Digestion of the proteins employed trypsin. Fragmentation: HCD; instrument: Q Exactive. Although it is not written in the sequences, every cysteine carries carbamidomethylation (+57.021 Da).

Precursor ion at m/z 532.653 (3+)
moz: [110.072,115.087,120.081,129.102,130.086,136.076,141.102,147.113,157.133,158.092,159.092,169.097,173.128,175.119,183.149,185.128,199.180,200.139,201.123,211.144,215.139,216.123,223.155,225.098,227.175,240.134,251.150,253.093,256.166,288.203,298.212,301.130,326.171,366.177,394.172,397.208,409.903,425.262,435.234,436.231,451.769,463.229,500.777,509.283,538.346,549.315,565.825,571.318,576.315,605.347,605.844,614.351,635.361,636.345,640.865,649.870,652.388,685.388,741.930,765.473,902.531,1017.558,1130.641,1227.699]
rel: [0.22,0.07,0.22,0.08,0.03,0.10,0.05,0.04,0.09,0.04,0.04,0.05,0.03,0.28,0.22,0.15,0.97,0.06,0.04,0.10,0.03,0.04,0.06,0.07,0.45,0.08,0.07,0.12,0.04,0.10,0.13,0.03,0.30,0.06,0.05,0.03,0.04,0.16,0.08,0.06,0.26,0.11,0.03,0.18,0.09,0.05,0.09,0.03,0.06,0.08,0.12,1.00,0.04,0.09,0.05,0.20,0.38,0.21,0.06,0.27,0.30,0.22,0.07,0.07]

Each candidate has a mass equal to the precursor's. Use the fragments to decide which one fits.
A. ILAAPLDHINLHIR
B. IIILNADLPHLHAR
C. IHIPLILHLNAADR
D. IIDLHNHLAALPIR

It's A: ILAAPLDHINLHIR. Counting the matched b and y ions gives 19 for A, 4 for B, 3 for C and 5 for D.

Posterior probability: 0.99
Fragment annotation: 614.351 (y10²⁺) | 199.180 (a2) | 227.175 (b2) | 652.388 (y5) | 326.171 (PLD internal) | 902.531 (y7) | 175.119 (y1) | 765.473 (y6) | 451.769 (y7²⁺) | 1017.558 (y8) | 183.149 (PL-CO internal) | 110.072 (immonium H) | 685.388 (y12²⁺) | 649.870 (y11²⁺) | 509.283 (y8²⁺) | 425.262 (y3) | 185.128 (LA internal) | 298.212 (b3) | 605.844 (y10-NH3²⁺) | 253.093 (DH internal) | 463.229 (PLDH internal) | 288.203 (y2) | 211.144 (PL internal) | 565.825 (y9²⁺) | 538.346 (y4) | 157.133 (LA-CO internal) | 605.347 (y10-H2O²⁺) | 240.134 (AAP internal) | 1130.641 (y9) | 1227.699 (y10) | 251.150 (HI internal) | 225.098 (DH-CO internal) | 576.315 (PLDHI internal) | 366.177 (LDH internal) | 223.155 (HI-CO internal) | 741.930 (y13²⁺) | 169.097 (AP internal) | 141.102 (AP-CO internal) | 640.865 (y11-H2O²⁺) | 158.092 (y1-NH3) | 256.166 (LAA internal) | 635.361 (y5-NH3) | 397.208 (APLD internal)